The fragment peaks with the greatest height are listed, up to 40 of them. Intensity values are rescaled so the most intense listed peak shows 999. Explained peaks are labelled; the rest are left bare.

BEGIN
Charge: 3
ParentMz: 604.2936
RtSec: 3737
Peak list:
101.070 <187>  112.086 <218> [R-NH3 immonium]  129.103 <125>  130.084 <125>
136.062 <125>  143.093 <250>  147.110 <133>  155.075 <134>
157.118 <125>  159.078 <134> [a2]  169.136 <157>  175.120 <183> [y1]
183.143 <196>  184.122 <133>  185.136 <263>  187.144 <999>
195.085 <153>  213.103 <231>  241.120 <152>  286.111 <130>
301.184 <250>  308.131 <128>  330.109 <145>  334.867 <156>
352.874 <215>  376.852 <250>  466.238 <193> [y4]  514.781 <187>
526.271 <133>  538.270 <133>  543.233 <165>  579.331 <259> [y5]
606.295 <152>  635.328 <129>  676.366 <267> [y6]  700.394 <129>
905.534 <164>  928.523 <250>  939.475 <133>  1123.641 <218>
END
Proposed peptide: ADFNRSELDSPLFGSR
Conf.: 90%
Also possible: none found
Formula: C78H119N23O27; Calculated monoisotopic mass: 1809.8646 Da; Bond coverage: 4 of 15; Protein: Hypothetical membrane protein (Cgl1124, Q8NRC8); Position in protein: 2-17; Residues the ladder does not order: A1-S10, F13-S15

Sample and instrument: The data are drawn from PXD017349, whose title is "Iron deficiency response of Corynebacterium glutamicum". The biological material was derived from Corynebacterium glutamicum ATCC 13032. Recorded for this sample: strain: ATCC 13032; genotype: wild type; material: cells; medium: glucose minimal medium; time: late exponential phase; treatment: regular iron; dose: 36 µM iron. The proteins underwent trypsin digestion. Mass spectrometer: TripleTOF 6600.